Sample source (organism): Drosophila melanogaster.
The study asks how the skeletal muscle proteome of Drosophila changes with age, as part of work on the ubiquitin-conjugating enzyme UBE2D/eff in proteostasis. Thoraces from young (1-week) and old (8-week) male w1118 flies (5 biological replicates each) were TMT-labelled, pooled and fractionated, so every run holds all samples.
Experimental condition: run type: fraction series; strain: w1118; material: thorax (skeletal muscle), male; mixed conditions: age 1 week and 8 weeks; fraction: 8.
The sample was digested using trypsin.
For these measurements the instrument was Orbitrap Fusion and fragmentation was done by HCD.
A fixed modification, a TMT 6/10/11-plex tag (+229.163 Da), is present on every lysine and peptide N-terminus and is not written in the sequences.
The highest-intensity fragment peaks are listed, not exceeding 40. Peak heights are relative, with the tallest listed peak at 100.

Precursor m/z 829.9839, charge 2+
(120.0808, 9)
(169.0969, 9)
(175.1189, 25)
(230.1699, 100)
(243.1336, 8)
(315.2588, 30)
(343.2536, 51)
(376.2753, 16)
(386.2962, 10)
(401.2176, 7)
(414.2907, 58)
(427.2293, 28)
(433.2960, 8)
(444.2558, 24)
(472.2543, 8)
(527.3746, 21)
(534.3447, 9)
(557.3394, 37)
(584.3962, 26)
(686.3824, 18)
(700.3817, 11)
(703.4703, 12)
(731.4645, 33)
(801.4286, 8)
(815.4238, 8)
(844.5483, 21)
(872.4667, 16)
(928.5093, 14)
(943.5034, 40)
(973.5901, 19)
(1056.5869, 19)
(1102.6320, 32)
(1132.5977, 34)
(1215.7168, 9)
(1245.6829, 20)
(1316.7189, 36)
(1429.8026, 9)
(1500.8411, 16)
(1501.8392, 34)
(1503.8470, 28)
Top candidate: LALGFLEELPATR (very high, 99%)
Modified residues: only the fixed ones
Formula: C74[13C]4H128N17[15N]O21
Calculated mass: 1657.9606 Da
Precursor mass error: -4.4 ppm
Backbone bonds with an ion: 10 of 12
Protein match: Integrator complex subunit 5 (omd, Q9VFS6)
Location: 35-47
Protein's organism: Drosophila melanogaster
Order not shown by the fragments: P10-T12
Peak annotations:
(120.0808, 9) [imm. F]
(169.0969, 9) [int(PA)]
(175.1189, 25) [y1]
(230.1699, 100) [whole tag]
(243.1336, 8) [int(LE)]
(315.2588, 30) [a1]
(343.2536, 51) [b1]
(376.2753, 16) [?]
(386.2962, 10) [a2]
(401.2176, 7) [?]
(414.2907, 58) [b2]
(427.2293, 28) [y4-NH3]
(433.2960, 8) [?]
(444.2558, 24) [y4]
(472.2543, 8) [?]
(527.3746, 21) [b3]
(534.3447, 9) [?]
(557.3394, 37) [y5]
(584.3962, 26) [b4]
(686.3824, 18) [y6]
(700.3817, 11) [?]
(703.4703, 12) [a5]
(731.4645, 33) [b5]
(801.4286, 8) [?]
(815.4238, 8) [y7]
(844.5483, 21) [b6]
(872.4667, 16) [?]
(928.5093, 14) [y8]
(943.5034, 40) [?]
(973.5901, 19) [b7]
(1056.5869, 19) [?]
(1102.6320, 32) [b8]
(1132.5977, 34) [y10]
(1215.7168, 9) [b9]
(1245.6829, 20) [y11]
(1316.7189, 36) [y12]
(1429.8026, 9) [?]
(1500.8411, 16) [?]
(1501.8392, 34) [?]
(1503.8470, 28) [?]